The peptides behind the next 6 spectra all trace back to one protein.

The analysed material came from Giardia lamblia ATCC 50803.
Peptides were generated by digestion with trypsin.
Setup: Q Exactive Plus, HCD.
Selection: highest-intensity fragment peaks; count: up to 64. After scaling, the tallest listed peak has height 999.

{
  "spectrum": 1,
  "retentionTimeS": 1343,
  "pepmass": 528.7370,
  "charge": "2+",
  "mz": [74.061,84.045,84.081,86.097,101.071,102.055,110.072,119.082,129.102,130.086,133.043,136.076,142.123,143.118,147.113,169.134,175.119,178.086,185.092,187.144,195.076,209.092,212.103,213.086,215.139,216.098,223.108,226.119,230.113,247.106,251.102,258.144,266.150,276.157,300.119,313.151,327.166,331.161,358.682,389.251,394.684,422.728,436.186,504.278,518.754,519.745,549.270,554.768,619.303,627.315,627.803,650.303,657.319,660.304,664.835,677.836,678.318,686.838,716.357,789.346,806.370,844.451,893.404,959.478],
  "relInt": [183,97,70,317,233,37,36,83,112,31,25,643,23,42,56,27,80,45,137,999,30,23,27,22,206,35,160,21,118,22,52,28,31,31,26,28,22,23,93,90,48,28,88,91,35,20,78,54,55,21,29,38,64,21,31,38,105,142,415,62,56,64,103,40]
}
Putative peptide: YSQELC[Carbamidomethyl]EK, 99%
Ions assigned: 84.045 -> imm E-H2O; 84.081 -> imm K-NH3; 86.097 -> imm L/I; 101.071 -> imm Q; 102.055 -> imm E; 129.102 -> y(1)-H2O; 130.086 -> y(1)-NH3; 133.043 -> imm C(cam); 136.076 -> imm Y; 147.113 -> y(1); 223.108 -> a(2); 251.102 -> b(2); 258.144 -> y(2)-H2O; 276.157 -> y(2); 394.684 -> y(6)-H2O++; 436.186 -> y(3); 549.270 -> y(4); 660.304 -> y(5)-H2O; 678.318 -> y(5); 789.346 -> y(6)-NH3; 806.370 -> y(6); 893.404 -> y(7)

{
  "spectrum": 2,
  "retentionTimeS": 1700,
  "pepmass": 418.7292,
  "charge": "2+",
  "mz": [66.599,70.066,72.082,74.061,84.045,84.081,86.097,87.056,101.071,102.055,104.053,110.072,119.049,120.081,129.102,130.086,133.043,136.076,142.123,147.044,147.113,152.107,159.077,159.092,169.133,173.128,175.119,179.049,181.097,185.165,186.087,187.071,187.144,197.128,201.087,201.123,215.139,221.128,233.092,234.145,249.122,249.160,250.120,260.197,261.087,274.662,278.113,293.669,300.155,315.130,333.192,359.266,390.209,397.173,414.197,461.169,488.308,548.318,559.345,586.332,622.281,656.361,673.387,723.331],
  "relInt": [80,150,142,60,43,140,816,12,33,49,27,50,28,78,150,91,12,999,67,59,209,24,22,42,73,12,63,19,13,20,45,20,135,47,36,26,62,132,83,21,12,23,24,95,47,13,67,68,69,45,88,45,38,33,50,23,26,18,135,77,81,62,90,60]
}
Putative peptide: YNAEVIK, 99%
Ions assigned: 72.082 -> imm V; 84.045 -> imm E-H2O; 84.081 -> imm K-NH3; 86.097 -> imm L/I; 87.056 -> imm N; 102.055 -> imm E; 129.102 -> y(1)-H2O; 130.086 -> y(1)-NH3; 136.076 -> imm Y; 147.113 -> y(1); 186.087 -> NA internal; 201.087 -> AE internal; 250.120 -> a(2); 260.197 -> y(2); 261.087 -> b(2)-NH3; 278.113 -> b(2); 300.155 -> AEV internal; 315.130 -> NAE internal; 359.266 -> y(3); 414.197 -> NAEV internal; 461.169 -> b(4)-NH3; 488.308 -> y(4); 559.345 -> y(5); 656.361 -> y(6)-NH3; 673.387 -> y(6)

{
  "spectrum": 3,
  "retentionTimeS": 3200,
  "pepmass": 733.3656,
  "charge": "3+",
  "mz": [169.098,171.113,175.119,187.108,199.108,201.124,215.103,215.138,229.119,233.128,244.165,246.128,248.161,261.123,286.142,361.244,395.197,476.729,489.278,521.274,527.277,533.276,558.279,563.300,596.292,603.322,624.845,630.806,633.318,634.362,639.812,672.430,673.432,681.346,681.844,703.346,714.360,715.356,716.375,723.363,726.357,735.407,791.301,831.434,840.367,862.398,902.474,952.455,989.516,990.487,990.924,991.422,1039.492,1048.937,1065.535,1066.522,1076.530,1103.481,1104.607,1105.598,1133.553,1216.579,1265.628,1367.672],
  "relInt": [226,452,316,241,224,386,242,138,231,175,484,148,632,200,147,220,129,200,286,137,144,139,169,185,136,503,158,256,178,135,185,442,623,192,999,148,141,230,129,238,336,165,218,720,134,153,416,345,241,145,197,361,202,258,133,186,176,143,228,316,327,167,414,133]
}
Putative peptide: YPVSAHAPELGSSAVENSQVR, 99%
Ions assigned: 175.119 -> y(1); 233.128 -> a(2); 261.123 -> b(2); 476.729 -> b(9)++; 489.278 -> y(4); 533.276 -> b(10)++; 558.279 -> y(11)-H2O++; 596.292 -> b(12)-H2O++; 603.322 -> y(5); 639.812 -> b(13)-H2O++; 714.360 -> y(6)-H2O; 726.357 -> b(7); 831.434 -> y(7); 902.474 -> y(8); 952.455 -> b(9); 989.516 -> y(9); 1065.535 -> b(10); 1076.530 -> y(10); 1133.553 -> y(11); 1367.672 -> b(14)

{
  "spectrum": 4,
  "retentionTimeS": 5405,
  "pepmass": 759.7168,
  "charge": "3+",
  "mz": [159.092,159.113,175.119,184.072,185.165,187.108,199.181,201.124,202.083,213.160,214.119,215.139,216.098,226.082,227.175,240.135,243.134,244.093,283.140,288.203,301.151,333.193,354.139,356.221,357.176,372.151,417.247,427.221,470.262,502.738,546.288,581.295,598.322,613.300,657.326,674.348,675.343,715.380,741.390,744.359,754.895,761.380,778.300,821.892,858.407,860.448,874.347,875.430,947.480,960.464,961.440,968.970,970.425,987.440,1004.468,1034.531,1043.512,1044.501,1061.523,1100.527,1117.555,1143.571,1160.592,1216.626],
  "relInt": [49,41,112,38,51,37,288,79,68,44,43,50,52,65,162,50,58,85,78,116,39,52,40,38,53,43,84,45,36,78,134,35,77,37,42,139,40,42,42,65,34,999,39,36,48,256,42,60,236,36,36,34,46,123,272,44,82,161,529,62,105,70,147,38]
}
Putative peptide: LIENQYNELVNSVSQEELR, 99%
Ions assigned: 159.113 -> SV-CO internal; 175.119 -> y(1); 184.072 -> NS-H2O internal; 185.165 -> LV-CO internal; 187.108 -> SV internal; 199.181 -> a(2); 202.083 -> NS internal; 213.160 -> LV internal; 214.119 -> VN internal; 215.139 -> IE-CO internal; 216.098 -> SQ internal; 226.082 -> EN-H2O internal; 227.175 -> b(2); 243.134 -> IE internal; 244.093 -> EN internal; 283.140 -> VNS-H2O internal; 288.203 -> y(2); 301.151 -> VNS internal; 354.139 -> ENQ-H2O internal; 356.221 -> b(3); 357.176 -> IEN internal; 372.151 -> ENQ internal; 417.247 -> y(3); 470.262 -> b(4); 546.288 -> y(4); 581.295 -> b(5)-NH3; 598.322 -> b(5); 657.326 -> y(5)-NH3; 674.348 -> y(5); 744.359 -> b(6)-NH3; 761.380 -> b(6); 858.407 -> b(7)-NH3; 860.448 -> y(7); 875.430 -> b(7); 947.480 -> y(8); 987.440 -> b(8)-NH3; 1004.468 -> b(8); 1043.512 -> y(9)-H2O; 1044.501 -> y(9)-NH3; 1061.523 -> y(9); 1100.527 -> b(9)-NH3; 1117.555 -> b(9); 1143.571 -> y(10)-NH3; 1160.592 -> y(10); 1216.626 -> b(10)

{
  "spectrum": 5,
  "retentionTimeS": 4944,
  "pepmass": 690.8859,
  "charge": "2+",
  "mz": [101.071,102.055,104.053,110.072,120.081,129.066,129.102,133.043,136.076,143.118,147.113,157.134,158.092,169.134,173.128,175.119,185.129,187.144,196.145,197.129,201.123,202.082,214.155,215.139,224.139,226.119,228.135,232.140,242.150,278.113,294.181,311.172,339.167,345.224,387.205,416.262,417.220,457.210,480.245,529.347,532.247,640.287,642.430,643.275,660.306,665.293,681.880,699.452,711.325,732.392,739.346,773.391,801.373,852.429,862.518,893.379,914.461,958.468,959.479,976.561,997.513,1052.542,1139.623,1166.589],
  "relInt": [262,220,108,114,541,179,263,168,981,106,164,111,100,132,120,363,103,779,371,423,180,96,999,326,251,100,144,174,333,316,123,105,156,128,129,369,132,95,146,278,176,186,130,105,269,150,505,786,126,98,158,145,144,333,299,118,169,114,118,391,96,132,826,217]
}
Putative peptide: QIYNYGLIALGR, 99%
Ions assigned: 101.071 -> a(1); 136.076 -> imm Y; 157.134 -> IA-CO internal; 158.092 -> y(1)-NH3; 175.119 -> y(1); 185.129 -> IA internal; 214.155 -> a(2); 224.139 -> b(2)-H2O; 232.140 -> y(2); 242.150 -> b(2); 278.113 -> YN internal; 345.224 -> y(3); 387.205 -> b(3)-H2O; 416.262 -> y(4); 529.347 -> y(5); 642.430 -> y(6); 665.293 -> b(5)-NH3; 681.880 -> precursor-H2O++; 699.452 -> y(7); 739.346 -> b(6); 852.429 -> b(7); 862.518 -> y(8); 976.561 -> y(9); 1139.623 -> y(10)

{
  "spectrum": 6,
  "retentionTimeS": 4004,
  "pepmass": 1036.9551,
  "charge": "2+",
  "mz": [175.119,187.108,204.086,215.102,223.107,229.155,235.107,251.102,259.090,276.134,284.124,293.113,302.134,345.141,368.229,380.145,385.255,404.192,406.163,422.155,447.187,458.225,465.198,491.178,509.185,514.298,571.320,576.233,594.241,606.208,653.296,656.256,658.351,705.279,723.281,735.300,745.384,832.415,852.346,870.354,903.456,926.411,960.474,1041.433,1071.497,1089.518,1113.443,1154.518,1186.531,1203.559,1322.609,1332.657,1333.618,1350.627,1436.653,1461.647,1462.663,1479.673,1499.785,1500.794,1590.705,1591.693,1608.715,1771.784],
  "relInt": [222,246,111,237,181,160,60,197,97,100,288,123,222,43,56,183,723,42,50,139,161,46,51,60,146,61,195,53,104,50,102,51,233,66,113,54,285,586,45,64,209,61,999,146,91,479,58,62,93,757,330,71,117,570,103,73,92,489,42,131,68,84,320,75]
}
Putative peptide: DVSYEEFNEGASSSGEPIR, 99%
Ions assigned: 175.119 -> y(1); 187.108 -> a(2); 215.102 -> b(2); 223.107 -> SY-CO internal; 251.102 -> SY internal; 259.090 -> EE internal; 284.124 -> b(3)-H2O; 293.113 -> YE internal; 302.134 -> b(3); 345.141 -> EGAS internal; 368.229 -> y(3)-NH3; 380.145 -> SYE internal; 385.255 -> y(3); 406.163 -> EEF internal; 422.155 -> YEE internal; 447.187 -> b(4)-H2O; 465.198 -> b(4); 509.185 -> SYEE internal; 514.298 -> y(4); 571.320 -> y(5); 576.233 -> b(5)-H2O; 594.241 -> b(5); 658.351 -> y(6); 723.281 -> b(6); 745.384 -> y(7); 832.415 -> y(8); 852.346 -> b(7)-H2O; 870.354 -> b(7); 903.456 -> y(9); 960.474 -> y(10); 1071.497 -> y(11)-H2O; 1089.518 -> y(11); 1113.443 -> b(9); 1186.531 -> y(12)-NH3; 1203.559 -> y(12); 1350.627 -> y(13); 1461.647 -> y(14)-H2O; 1462.663 -> y(14)-H2O iso1; 1479.673 -> y(14); 1590.705 -> y(15)-H2O; 1591.693 -> y(15)-NH3; 1608.715 -> y(15); 1771.784 -> y(16)

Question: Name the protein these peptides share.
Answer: Threonine dehydratase (GL50803_0012108, A8BFR5, Giardia intestinalis).

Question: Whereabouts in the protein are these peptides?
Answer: LIENQYNELVNSVSQEELR (259-277), DVSYEEFNEGASSSGEPIR (455-473), YNAEVIK (609-615), YSQELCEK (626-633), QIYNYGLIALGR (817-828), YPVSAHAPELGSSAVENSQVR (913-933).

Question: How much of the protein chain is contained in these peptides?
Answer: The sequence coverage is 86 of 937 residues, equal to 9%.